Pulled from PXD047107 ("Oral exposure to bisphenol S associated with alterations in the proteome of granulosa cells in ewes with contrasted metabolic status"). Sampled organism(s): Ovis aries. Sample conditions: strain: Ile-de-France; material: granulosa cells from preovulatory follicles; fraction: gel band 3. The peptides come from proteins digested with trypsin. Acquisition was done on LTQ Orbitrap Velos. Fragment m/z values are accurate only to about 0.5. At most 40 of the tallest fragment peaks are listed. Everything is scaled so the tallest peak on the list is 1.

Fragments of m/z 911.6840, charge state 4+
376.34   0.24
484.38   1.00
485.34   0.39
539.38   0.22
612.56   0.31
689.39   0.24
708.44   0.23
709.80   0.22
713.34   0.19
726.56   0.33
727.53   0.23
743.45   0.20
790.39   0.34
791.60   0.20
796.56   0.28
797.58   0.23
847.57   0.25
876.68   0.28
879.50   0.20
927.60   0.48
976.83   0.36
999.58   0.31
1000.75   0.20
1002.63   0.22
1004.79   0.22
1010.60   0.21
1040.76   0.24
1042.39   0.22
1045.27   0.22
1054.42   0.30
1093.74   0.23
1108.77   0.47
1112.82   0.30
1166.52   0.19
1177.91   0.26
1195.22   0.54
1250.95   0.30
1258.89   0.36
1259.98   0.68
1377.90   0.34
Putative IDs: {"LRVDKNSWQEGDTYAC[Propionamide]VVMHEALHNHYTQK": "more likely than not"}
Observed mass: 3642.707 Da
What each peak is:
376.34   0.24 (y3)
484.38   1.00 (b4)
485.34   0.39 (b4 M+1)
539.38   0.22 (y4)
612.56   0.31 (b5)
689.39   0.24 (y11++)
708.44   0.23 (?)
709.80   0.22 (?)
713.34   0.19 (?)
726.56   0.33 (b6)
727.53   0.23 (?)
743.45   0.20 (?)
790.39   0.34 (y6)
791.60   0.20 (?)
796.56   0.28 (b7-NH3)
797.58   0.23 (?)
847.57   0.25 (?)
876.68   0.28 (?)
879.50   0.20 (?)
927.60   0.48 (y7)
976.83   0.36 (y16++)
999.58   0.31 (b8)
1000.75   0.20 (b8 M+1)
1002.63   0.22 (?)
1004.79   0.22 (?)
1010.60   0.21 (?)
1040.76   0.24 (y8)
1042.39   0.22 (?)
1045.27   0.22 (?)
1054.42   0.30 (y26+++)
1093.74   0.23 (y9-H2O)
1108.77   0.47 (y18++)
1112.82   0.30 (?)
1166.52   0.19 (?)
1177.91   0.26 (y29+++)
1195.22   0.54 (?)
1250.95   0.30 (?)
1258.89   0.36 (?)
1259.98   0.68 (?)
1377.90   0.34 (y11)